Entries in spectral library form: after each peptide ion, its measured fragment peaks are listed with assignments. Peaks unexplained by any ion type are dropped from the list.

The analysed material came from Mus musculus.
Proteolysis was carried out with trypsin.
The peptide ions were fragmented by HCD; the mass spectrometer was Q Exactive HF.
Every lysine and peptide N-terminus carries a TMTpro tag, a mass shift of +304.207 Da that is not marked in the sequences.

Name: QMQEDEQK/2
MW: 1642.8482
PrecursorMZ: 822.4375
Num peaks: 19
305.215 367 whole tag
405.280 265 a(1)
433.275 999 b(1)
451.322 633 y(1)
536.322 236 a(2)
562.355 128 y(2)-NH3
564.317 342 b(2)
579.382 307 y(2)
690.415 161 y(3)-H2O
692.376 399 b(3)
708.426 500 y(3)
936.449 741 b(5)
952.496 238 y(5)
1037.495 75 a(6)
1065.492 350 b(6)
1080.553 171 y(6)
1175.531 182 b(7)-H2O
1193.548 281 b(7)
1211.590 162 y(7)
Reliability: 99%